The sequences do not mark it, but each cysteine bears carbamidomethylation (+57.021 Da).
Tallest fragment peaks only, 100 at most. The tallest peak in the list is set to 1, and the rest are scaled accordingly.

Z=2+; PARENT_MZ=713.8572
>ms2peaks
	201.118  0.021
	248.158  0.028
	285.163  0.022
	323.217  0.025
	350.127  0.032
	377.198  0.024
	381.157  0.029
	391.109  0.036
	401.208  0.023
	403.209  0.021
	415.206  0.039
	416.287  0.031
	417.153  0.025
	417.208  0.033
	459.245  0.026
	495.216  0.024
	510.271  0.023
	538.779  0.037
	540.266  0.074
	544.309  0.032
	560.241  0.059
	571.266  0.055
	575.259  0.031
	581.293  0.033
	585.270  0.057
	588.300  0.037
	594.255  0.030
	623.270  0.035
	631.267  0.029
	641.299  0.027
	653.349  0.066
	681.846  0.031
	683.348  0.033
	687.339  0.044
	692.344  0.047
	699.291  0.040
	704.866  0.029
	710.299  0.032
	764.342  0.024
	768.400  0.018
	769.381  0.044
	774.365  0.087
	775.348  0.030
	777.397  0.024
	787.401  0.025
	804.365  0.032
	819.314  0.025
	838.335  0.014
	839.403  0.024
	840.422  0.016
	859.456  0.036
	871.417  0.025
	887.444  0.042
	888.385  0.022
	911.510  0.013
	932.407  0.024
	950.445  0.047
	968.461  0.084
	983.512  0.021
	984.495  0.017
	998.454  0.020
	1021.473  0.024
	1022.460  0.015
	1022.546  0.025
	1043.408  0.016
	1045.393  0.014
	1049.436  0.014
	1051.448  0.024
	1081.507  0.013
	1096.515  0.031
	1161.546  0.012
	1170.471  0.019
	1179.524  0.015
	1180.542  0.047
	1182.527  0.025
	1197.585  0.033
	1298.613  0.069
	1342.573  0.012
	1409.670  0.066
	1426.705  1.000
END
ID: KTTQEADIYETK
Confidence: 99%
Modified residues: none; Precursor mass error: +0.8 ppm; Cleavages seen: 9 of 11; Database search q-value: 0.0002; Protein: Coiled-coil domain-containing protein 63 (Ccdc63, Q8CDV6); Residues: 385-396; Taxon: Mus musculus; Neutral mass: 1425.700 Da; Order not fixed by the main ion series: A6-D7, T11-K12
Peak annotations: 248.158 y2; 377.198 y3; 540.266 y4; 653.349 y5; 839.403 y7; 968.461 y8; 1096.515 y9; 1197.585 y10; 1298.613 y11; 588.300 b5; 774.365 b7; 887.444 b8; 950.445 y8-H2O; 1180.542 y10-NH3; 641.299 y11-NH3²⁺; 571.266 b5-NH3; 1161.546 b10-H2O; 859.456 a8; 1426.705 parent

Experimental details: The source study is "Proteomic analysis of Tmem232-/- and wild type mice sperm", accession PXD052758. The biological material was derived from Mus musculus. The sample was digested using trypsin. Instrument used: timsTOF Pro. Charge deconvolution was applied to those fragments whose charge was readable.